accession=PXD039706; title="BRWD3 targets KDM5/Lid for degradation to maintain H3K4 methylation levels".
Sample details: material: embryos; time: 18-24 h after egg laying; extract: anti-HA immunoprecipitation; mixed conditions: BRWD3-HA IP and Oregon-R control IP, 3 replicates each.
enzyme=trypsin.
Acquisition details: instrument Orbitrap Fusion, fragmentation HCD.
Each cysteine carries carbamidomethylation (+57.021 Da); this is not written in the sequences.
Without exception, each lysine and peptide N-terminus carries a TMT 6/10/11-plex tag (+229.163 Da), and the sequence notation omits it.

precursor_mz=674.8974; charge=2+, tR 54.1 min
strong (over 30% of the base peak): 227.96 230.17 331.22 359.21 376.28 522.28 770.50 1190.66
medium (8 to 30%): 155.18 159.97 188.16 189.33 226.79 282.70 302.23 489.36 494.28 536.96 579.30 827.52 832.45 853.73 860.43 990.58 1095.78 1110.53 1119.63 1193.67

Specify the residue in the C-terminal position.
Lysine, i.e. K.

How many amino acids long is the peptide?
8 amino acid residues.

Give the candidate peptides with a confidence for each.
1. EYGPPSIK (confident, 99%)

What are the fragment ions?
ion	m/z
intact tag	230.17
a1	331.22
b1	359.21
y1	376.28
y2	489.36
a2	494.28
b2	522.28
b3	579.30
y5	770.50
y6	827.52
b6	860.43
y7	990.58